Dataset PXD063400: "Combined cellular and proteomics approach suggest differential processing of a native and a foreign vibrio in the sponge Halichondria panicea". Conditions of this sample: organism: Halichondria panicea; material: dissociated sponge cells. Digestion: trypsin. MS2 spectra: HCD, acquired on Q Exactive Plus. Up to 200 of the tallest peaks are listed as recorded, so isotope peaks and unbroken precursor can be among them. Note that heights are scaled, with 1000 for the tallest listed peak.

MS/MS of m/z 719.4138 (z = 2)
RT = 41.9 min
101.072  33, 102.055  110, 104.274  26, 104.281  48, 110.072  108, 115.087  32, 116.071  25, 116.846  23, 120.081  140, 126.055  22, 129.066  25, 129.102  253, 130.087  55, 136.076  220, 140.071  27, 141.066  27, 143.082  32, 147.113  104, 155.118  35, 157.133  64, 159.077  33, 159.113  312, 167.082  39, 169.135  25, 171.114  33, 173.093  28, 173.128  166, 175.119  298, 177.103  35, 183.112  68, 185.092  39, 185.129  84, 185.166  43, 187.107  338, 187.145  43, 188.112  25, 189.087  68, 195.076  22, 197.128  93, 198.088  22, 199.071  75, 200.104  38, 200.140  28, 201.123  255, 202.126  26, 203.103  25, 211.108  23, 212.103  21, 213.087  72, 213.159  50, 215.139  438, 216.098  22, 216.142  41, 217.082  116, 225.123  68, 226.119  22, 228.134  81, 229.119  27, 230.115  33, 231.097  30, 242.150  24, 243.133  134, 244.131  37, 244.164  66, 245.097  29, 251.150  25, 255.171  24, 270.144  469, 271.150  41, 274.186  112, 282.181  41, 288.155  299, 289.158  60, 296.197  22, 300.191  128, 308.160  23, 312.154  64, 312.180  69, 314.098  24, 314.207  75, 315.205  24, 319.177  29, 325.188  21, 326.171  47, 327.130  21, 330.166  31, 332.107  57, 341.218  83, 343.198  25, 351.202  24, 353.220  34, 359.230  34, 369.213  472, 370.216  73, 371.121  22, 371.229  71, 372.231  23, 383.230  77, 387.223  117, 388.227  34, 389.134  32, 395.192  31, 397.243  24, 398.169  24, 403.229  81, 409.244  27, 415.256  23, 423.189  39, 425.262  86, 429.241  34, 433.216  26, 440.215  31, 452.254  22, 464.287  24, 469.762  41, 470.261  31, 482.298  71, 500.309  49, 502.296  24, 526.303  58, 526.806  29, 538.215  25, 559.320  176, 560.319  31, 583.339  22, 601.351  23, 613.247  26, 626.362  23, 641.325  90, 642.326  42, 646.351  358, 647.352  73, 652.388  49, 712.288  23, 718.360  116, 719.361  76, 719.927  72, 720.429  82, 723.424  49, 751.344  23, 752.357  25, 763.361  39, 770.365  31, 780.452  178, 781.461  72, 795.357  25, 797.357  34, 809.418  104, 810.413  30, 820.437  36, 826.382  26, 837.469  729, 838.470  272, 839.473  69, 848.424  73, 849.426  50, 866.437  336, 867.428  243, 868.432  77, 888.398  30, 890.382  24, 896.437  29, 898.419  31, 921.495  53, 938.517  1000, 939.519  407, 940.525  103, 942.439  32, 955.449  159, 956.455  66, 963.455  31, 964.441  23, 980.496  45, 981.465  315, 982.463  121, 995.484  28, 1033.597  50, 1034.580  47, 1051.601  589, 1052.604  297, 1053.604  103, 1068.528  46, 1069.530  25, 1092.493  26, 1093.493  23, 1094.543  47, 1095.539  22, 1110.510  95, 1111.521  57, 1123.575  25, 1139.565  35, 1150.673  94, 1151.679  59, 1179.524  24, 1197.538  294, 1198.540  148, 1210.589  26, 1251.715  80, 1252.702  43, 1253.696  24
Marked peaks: 938.517: y9, 837.469: y8, 1051.601: y10, 369.213: b4-H2O, 270.144: b3-H2O, 215.139: int(LT), 939.519: y9 M+1, 187.107: b2, 159.113: a2, 288.155: b3, 175.119: y1, 1052.604: y10 M+1, 838.470: y8 M+1, 201.123: int(VT), 780.452: y7, 173.128: int(VT-CO), 300.191: int(VTV), 387.223: b4, 110.072: H immonium, 940.525: y9 M+2, 1053.604: y10 M+2, 1150.673: y11, 197.128: int(LT-H2O), 425.262: y3, 341.218: int(NIL), 228.134: int(NI), 1251.715: y12, 314.207: int(TVL), 370.216: b4-H2O M+1, 781.461: y7 M+1, 371.229: int(VLTG), 482.298: b5-H2O, 312.180: y2, 839.473: y8 M+2, 183.112: int(VT-H2O), 289.158: b3 M+1, 1151.679: y11 M+1, 526.303: y10(2+), 921.495: y9-NH3, 213.159: int(VL), 1033.597: y10-H2O, 652.388: y5, 723.424: y6, 500.309: b5, 1034.580: y10-NH3, 185.166: int(VL-CO), 187.145: int(LT-CO), 271.150: b3-H2O M+1, 216.142: int(LT) M+1, 282.181: int(VTV-H2O), 469.762: y9(2+), 820.437: y8-NH3, 359.230: a4, 388.227: b4 M+1, 159.077: int(TG), 101.072: int(GA-CO), 470.261: y9(2+) M+1, 526.806: y10(2+) M+1, 200.140: int(NI-CO), 141.066: int(TG-H2O), 202.126: int(VT) M+1, 188.112: b2 M+1, 129.066: int(GA), 251.150: int(LH), 415.256: int(TVLT), 626.362: y12(2+), 601.351: b6, 372.231: int(VLTG) M+1, 216.098: int(TGG), 583.339: b6-H2O, 296.197: int(TVL-H2O), 198.088: int(TGG-H2O)
Match: SVTVLTGGANILHR
Posterior probability: 99%
PTMs: none | Monoisotopic mass: 1436.8100 Da | Precursor error: +2.1 ppm | Share of listed intensity explained: 55% | Precursor neutral mass: 1436.813 Da | Residues whose order the peaks leave open: S1-V2, N10-I11